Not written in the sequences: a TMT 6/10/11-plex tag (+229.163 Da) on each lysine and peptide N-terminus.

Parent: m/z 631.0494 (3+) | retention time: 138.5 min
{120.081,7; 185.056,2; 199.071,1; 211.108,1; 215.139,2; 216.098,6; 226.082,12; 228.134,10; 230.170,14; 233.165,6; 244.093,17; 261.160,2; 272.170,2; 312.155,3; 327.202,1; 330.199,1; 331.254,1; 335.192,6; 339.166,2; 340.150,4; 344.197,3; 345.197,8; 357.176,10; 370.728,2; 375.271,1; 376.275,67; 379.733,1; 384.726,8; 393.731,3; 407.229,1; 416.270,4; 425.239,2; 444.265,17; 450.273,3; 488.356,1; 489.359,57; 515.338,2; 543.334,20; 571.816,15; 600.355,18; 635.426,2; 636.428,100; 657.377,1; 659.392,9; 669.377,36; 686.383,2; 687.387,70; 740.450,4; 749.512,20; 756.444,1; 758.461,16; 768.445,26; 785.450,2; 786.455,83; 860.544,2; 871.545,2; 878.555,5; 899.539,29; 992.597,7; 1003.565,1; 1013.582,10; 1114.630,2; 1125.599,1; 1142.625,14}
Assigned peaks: 376.275 (y1 +K); 489.359 (y2 +I); 636.428 (y3 +F); 749.512 (y4 +I); 878.555 (y5 +E); 992.597 (y6 +N); 450.273 (y10+++); 345.197 (b1 +D); 444.265 (b2 +V); 543.334 (b3 +V); 600.355 (b4 +G); 687.387 (b5 +S); 786.455 (b6 +V); 899.539 (b7 +I); 1013.582 (b8 +N); 1142.625 (b9 +E); 860.544 (y5-H2O); 669.377 (b5-H2O); 768.445 (b6-H2O); 1125.599 (b9-NH3); 416.270 (a2); 515.338 (a3); 659.392 (a5); 758.461 (a6); 871.545 (a7); 1114.630 (a9); 216.098 (int. NE-CO); 226.082 (int. NE-H2O); 228.134 (int. IN); 233.165 (int. IF-CO); 244.093 (int. NE); 261.160 (int. IF); 327.202 (int. VIN); 339.166 (int. INE-H2O); 357.176 (int. INE); 120.081 (immonium F); 230.170 (cleaved tag)
Suggested sequence: DVVGSVINEIFIK (confident)
Matched intensity: 90%
Source protein: Calpain-A (CalpA, Q11002)
Measured neutral mass: 1890.126 Da

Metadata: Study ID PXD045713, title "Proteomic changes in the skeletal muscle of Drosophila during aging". The origin of the sample is Drosophila melanogaster. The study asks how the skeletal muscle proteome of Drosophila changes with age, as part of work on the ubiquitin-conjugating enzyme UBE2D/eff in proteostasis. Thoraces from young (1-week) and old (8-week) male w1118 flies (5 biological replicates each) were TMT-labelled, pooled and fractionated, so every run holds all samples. Conditions of this sample: run type: fraction series; strain: w1118; material: thorax (skeletal muscle), male; mixed conditions: age 1 week and 8 weeks; fraction: 8. Proteolysis: trypsin. Fragmentation was carried out by HCD, with Orbitrap Fusion as the instrument.